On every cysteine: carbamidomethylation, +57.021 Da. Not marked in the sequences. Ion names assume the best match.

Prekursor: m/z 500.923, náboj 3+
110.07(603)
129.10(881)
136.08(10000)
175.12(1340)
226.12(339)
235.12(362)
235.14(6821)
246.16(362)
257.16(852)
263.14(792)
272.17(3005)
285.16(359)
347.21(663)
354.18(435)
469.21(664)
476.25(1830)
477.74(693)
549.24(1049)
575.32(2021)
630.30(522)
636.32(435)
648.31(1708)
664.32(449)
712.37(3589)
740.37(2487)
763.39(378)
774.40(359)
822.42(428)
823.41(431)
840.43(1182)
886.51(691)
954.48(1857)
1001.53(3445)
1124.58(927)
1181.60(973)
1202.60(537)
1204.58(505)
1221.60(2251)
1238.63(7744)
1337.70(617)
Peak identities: 175.12 is y1 +R, 246.16 is y2 +A, 347.21 is y3 +T, 476.25 is y4 +E, 575.32 is y5 +V, 712.37 is y6 +H, 840.43 is y7 +Q, 954.48 is y8 +N, 477.74 is y8 2+, 1124.58 is y10 +GL, 1181.60 is y11 +G, 1238.63 is y12 +G, 1337.70 is y13 +V, 263.14 is b2 +YV, 822.42 is y7-H2O, 823.41 is y7-NH3, 1221.60 is y12-NH3, 235.14 is a2, 285.16 is internal GLN, 110.07 is immonium H, 136.08 is immonium Y
Possible sequences:
  YVGGGLNQHVETAR [0.99]
Cleavages seen: 12 of 13
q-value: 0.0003
Source protein: tRNA sulfurtransferase (thiI, A0AAW6S5Y5)
Residues: 127-140
Stretches of unproven order: G5-L6

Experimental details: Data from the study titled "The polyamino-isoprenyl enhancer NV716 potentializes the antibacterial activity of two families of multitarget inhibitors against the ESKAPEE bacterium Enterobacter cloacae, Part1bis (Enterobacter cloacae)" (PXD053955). Biological source: Enterobacter cloacae. Recorded for this sample: strain: ATCC 23355; material: cell lysate; extract: streptavidin enrichment of click-labelled proteins. Cleaved with trypsin. MS/MS acquired on Q Exactive Plus. Fragments with a clear isotope pattern were recalculated as singly charged ions.